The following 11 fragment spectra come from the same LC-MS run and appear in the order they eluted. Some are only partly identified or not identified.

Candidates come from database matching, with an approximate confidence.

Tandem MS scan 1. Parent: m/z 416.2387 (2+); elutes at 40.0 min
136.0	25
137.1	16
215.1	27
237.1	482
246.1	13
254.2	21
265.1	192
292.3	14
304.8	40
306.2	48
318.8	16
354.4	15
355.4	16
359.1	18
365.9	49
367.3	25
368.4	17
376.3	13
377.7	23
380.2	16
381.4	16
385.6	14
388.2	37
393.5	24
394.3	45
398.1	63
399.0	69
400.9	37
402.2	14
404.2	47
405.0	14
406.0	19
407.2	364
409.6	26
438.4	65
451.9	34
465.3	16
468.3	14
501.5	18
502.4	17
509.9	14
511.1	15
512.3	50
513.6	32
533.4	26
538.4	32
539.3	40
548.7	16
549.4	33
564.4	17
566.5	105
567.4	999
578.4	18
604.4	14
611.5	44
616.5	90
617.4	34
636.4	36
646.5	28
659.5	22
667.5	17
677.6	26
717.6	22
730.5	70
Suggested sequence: TYEAIVK[Label:13C(6)15N(2)], 99%
Modified residues: a heavy SILAC label on K7
Mass error: -0.1 ppm
Protein's organism: Staphylococcus aureus
Neutral mass: 830.463 Da
Interpreted peaks: 567.4 y5+ | 237.1 a2+ | 407.2 prec-H2O++ | 265.1 b2+ | 730.5 y6+ | 438.4 y4+ | 365.9 y6++ | 394.3 b3+ | 549.4 y5-H2O+ | 677.6 b6+ | 367.3 y3+ | 659.5 b6-H2O+ | 254.2 y2+

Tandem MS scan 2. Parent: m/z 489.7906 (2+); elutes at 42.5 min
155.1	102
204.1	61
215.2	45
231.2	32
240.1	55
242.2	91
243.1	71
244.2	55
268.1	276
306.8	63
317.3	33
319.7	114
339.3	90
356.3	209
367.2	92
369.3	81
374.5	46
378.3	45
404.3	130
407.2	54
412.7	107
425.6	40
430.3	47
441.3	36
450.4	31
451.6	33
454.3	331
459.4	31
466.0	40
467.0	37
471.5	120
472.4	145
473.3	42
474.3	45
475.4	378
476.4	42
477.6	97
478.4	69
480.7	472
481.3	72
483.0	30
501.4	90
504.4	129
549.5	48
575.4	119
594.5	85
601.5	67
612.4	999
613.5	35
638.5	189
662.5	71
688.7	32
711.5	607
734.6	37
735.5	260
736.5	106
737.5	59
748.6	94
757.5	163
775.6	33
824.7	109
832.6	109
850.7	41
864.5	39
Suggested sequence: [Delta:H(2)C(2)]-AGIVHASIGK, 75% / other, 25%
Neutral mass: 977.567 Da
Interpreted peaks: 612.4 y6+ | 711.5 y7+ | 480.7 prec-H2O++ | 475.4 y5+ | 268.1 b3+ | 356.3 y7++ | 757.5 b8-H2O+ | 404.3 y4+ | 504.4 b5+ | 575.4 b6+ | 832.6 b9+ | 824.7 y8+ | 155.1 b2+ | 367.2 b4+ | 339.3 a4+ | 594.5 y6-H2O+ | 662.5 b7+ | 306.8 y6++ | 204.1 y2+ | 864.5 y9-NH3+ | 441.3 y9++ | 613.5 y6+ M+1 | 317.3 y3+ | 775.6 b8+

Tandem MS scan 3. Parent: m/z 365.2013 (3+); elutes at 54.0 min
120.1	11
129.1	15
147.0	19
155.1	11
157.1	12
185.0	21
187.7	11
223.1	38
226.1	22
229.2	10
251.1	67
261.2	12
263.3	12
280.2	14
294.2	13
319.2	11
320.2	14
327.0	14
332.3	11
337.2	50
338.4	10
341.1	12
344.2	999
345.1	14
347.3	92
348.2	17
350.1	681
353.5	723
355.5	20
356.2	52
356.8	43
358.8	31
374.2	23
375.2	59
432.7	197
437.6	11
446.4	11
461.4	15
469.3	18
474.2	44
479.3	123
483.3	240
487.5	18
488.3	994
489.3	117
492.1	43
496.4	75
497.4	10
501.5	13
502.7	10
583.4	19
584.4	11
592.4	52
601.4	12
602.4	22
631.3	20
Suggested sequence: [Carbamidomethyl]-ATDFIDKVK, 40% / other, 60%
Neutral mass: 1092.582 Da
Interpreted peaks: 483.3 y8++ | 432.7 y7++ | 375.2 y6++ | 356.2 y3-H2O+ | 492.1 b4+ | 374.2 y3+ | 602.4 y5+

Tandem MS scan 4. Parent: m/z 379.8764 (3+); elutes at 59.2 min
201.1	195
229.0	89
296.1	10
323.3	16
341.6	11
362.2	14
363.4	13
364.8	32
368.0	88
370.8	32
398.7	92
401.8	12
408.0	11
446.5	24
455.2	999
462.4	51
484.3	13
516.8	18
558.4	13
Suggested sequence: DIINHLNYK[Label:13C(6)15N(2)], 75% / other, 25%
Neutral mass: 1136.607 Da
Interpreted peaks: 455.2 y7++ | 201.1 a2+ | 398.7 y6++ | 229.0 b2+ or b4++ | 446.5 y7-H2O++

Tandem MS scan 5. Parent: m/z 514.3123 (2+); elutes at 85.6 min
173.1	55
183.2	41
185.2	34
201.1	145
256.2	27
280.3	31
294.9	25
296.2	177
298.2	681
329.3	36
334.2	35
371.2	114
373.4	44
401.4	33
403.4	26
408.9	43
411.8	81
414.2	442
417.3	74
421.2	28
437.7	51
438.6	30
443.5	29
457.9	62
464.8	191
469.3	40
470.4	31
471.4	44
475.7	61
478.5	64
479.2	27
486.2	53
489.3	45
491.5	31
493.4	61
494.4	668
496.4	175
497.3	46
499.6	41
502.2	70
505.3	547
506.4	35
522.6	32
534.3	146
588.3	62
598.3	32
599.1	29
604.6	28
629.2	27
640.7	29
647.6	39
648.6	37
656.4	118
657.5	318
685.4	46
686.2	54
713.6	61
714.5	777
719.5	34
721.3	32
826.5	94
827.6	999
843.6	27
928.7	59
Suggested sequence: VTLGYPLVR[Label:13C(6)15N(4)], 99%
Modified residues: a heavy SILAC label on R9
Mass error: -0.1 ppm
Protein's organism: Staphylococcus aureus
Neutral mass: 1026.610 Da
Interpreted peaks: 827.6 y7+ | 714.5 y6+ | 494.4 y4+ | 505.3 prec-H2O++ | 414.2 y7++ | 657.5 y5+ | 464.8 y8++ | 296.2 b3-H2O+ | 534.3 b5+ | 201.1 b2+ | 371.2 b4+ | 826.5 b8-NH3+ | 928.7 y8+ | 173.1 a2+ | 183.2 b2-H2O+ | 185.2 y1+ | 843.6 b8+

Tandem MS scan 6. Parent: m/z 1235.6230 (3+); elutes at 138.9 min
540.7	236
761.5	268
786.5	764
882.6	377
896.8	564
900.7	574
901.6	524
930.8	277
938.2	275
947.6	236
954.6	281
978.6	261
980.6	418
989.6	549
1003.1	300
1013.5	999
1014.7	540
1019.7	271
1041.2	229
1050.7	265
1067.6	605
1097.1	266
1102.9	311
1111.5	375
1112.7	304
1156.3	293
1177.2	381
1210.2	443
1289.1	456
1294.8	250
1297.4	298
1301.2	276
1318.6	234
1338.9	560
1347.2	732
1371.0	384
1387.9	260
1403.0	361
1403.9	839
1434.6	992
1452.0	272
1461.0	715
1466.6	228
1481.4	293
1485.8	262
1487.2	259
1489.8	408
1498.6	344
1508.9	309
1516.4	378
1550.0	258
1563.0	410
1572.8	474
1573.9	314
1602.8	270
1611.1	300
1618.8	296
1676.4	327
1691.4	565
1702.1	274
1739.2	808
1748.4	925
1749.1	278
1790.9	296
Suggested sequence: LLEQLNQPEAHLYQIDVQSDEEVINGFEQIGK[Label:13C(6)15N(2)], 90%
Modified residues: a heavy SILAC label on K32
Mass error: +0.3 ppm
Protein's organism: Staphylococcus aureus
Neutral mass: 3703.847 Da
Interpreted peaks: 1013.5 y9+ | 786.5 y7+ | 900.7 y16++ or y8+ | 1572.8 y14+ | 1371.0 y12+ | 1573.9 y14+ M+1 | 1003.1 b17++ | 1611.1 y28++ | 1297.4 b22++ | 1790.9 b15+ | 1485.8 y13+ | 1550.0 b13+

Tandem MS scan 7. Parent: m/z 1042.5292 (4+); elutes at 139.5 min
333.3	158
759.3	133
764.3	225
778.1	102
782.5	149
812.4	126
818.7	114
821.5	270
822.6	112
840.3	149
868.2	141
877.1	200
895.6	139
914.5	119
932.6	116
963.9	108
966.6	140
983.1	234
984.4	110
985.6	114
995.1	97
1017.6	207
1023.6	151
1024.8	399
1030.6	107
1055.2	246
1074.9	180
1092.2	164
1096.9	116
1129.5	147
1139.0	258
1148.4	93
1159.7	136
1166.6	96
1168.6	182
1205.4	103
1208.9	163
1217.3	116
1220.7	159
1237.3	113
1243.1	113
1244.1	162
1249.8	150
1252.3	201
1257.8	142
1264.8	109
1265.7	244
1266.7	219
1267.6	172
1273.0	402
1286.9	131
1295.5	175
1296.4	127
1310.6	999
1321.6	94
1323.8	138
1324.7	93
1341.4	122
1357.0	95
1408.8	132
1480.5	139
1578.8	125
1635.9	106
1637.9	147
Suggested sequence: THLSDLDIANQSTLQPIKDIAASVGISEDALEPYGH[Carbamidomethyl]YK, 45% / THLSDLDIANQSTLQPIKD[Carbamidomethyl]IAASVGISEDALEPYGHYK, 5% / THLSDLDIANQSTLQPIK[Carbamidomethyl]DIAASVGISEDALEPYGHYK, 5% / other, 45%
Neutral mass: 4166.088 Da
Interpreted peaks (top candidate): 1310.6 y36+++ | 1273.0 y35+++ | 821.5 y6+ | 1265.7 y23++ | 1295.5 b25++ | 1249.8 y10+ | 782.5 b7+ | 1129.5 b21-H2O++ or y31+++ | 1637.9 b15+ | 868.2 b16++ or y15++ | 966.6 b9+ | 1480.5 y27++ | 895.6 b8+ | 1578.8 y13+ | 1341.4 b37+++ | 1096.9 y20++ | 932.6 y7-H2O+ | 1217.3 y22++ or b23++ | 818.7 y14++ | 822.6 y6+ M+1 | 1635.9 y14+

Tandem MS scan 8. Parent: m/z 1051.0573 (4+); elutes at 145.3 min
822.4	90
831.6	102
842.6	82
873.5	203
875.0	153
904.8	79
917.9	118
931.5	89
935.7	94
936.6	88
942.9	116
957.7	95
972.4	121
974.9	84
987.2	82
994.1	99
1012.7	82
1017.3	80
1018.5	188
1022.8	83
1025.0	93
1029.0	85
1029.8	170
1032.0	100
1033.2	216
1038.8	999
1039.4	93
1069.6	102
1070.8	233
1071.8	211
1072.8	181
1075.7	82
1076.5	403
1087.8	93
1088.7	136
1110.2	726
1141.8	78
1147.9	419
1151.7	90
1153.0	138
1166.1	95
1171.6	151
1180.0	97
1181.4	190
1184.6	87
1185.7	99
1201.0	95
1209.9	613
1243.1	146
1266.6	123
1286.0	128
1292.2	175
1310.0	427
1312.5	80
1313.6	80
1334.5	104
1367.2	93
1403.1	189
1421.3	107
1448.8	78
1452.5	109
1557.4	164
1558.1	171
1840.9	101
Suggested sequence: AQQFVDALTLPLVSVSLGGVETILSHPATM[Oxidation]SHAALPEEVR as its M+1 isotope, 85% / other, 15%
Modified residues: oxidation on M30
Protein's organism: Staphylococcus aureus
Neutral mass: 4200.200 Da (M+1 peak)
Interpreted peaks: 1038.8 y30+++ or y19++ | 1110.2 y32+++ | 1209.9 y23++ or y35+++ | 1310.0 y25++ or b38+++ | 1147.9 y33+++ | 1076.5 y31+++ | 873.5 b8+ | 1181.4 y22++ | 1403.1 y27++ | 1557.4 y30++ | 875.0 y16++ | 1171.6 y34+++ | 1153.0 y21++ | 1452.5 y28++ | 1334.5 y38+++ | 831.6 y15++ | 1069.6 b10-H2O+ | 935.7 y27+++ | 931.5 y17++ | 1184.6 b11+ | 1141.8 y33-H2O+++

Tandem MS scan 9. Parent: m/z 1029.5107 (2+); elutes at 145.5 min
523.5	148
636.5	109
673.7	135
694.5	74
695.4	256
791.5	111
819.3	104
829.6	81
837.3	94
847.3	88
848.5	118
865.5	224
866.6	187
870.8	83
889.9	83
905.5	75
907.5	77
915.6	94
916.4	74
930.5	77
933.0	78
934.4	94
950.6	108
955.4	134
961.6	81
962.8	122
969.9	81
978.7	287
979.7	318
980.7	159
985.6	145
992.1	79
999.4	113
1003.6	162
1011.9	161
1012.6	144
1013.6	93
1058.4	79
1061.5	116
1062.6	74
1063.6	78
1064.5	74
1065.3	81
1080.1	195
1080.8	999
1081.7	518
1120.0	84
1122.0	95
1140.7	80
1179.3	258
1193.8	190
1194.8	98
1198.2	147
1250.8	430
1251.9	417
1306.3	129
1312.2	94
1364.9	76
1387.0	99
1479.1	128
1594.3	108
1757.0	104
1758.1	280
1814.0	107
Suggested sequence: [Carbamidomethyl]-MLYDDLGITEDVLNYVK, 45% / MLYD[Carbamidomethyl]DLGITEDVLNYVK, 10% / MLYDD[Carbamidomethyl]LGITEDVLNYVK, 5% / other, 40%
Neutral mass: 2057.007 Da
Interpreted peaks (top candidate): 1080.8 y9+ | 1081.7 y9+ M+1 | 1250.8 y11+ | 1251.9 y11+ M+1 | 979.7 y8+ | 978.7 b8+ | 695.4 b5+ | 865.5 b7+ | 1193.8 y10+ | 980.7 y8+ M+1 | 523.5 y4+ | 673.7 y12-H2O++ | 636.5 y5+ | 950.6 a8+ | 1757.0 y15+ | 1194.8 y10+ M+1 | 1063.6 y9-NH3+

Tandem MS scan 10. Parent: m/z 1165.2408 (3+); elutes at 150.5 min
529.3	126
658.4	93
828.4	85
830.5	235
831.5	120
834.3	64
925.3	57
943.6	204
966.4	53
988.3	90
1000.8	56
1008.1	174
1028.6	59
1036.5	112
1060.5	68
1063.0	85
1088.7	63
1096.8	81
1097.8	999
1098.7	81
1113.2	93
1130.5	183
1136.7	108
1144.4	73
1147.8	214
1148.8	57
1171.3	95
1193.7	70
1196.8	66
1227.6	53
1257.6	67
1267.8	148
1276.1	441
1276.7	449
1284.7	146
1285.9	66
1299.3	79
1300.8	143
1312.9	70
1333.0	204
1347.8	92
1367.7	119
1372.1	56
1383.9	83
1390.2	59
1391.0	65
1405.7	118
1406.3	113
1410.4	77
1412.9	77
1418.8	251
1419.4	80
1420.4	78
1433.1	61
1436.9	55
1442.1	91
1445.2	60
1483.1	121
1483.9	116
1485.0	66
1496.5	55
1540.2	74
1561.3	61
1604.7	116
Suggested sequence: [Delta:H(2)C(2)]-IFELEGDLPLFPGHGPYTTVDDEQLNPFLHG, 85% / other, 15%
Modified residues: an acetaldehyde adduct on the N-terminus
Mass error: +3.7 ppm
Protein's organism: Staphylococcus aureus
Neutral mass: 3492.701 Da
Interpreted peaks: 1097.8 y20++ | 1276.1 y23++ | 1418.8 y26++ | 830.5 b7+ | 1333.0 y24++ | 943.6 b8+ | 1284.7 y11+ | 1300.8 b11+ | 529.3 b4+ | 831.5 b7+ M+1 | 1405.7 b25++ | 1604.7 y29++ | 1171.3 y21++ | 658.4 b5+ | 1096.8 b20-H2O++ | 1088.7 y20-H2O++ | 1390.2 y25++ | 1436.9 b13-H2O+ | 1227.6 y22++

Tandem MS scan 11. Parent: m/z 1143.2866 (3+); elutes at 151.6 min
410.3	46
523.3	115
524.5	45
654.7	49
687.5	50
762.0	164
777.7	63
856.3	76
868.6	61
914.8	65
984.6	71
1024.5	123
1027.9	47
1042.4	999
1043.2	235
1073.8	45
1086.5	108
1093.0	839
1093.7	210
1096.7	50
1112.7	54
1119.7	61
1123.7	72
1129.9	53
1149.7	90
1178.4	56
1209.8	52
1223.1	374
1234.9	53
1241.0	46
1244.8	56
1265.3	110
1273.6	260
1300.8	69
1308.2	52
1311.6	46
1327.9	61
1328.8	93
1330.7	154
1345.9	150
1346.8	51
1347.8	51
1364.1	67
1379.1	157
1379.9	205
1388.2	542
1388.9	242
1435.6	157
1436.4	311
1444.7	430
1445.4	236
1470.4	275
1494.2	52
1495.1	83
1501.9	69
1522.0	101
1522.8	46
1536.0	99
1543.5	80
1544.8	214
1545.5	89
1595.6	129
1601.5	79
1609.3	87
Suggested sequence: [Carbamidomethyl]-GLLSIIDNTFLTPYLSTPLAEGADIVLHSATK, 30% / other, 70%
Neutral mass: 3426.838 Da
Interpreted peaks: 1042.4 y20++ | 1093.0 y21++ | 1388.2 y26++ | 1444.7 y27++ | 1223.1 b23++ or y23++ | 1273.6 y24++ | 1093.7 y11-H2O+ | 1330.7 y25++ | 1345.9 b12+ | 523.3 b5-H2O+ | 1522.0 y15+ | 984.6 b9+ | 868.6 y8+ | 1244.8 b11+ | 1346.8 b12+ M+1 | 410.3 b4-H2O+ | 1311.6 y13+ | 524.5 b5-H2O+ M+1

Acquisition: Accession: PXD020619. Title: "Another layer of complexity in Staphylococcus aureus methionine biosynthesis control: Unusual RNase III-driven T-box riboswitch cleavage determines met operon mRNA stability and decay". Organism(s): Staphylococcus aureus subsp. aureus str. Newman. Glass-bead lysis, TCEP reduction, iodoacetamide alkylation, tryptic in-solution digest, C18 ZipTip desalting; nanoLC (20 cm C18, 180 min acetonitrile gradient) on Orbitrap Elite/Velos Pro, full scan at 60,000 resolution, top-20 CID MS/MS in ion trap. Digestion: trypsin. Fragmentation mode: CID. MS2 resolution: low (0.5 m/z tolerance).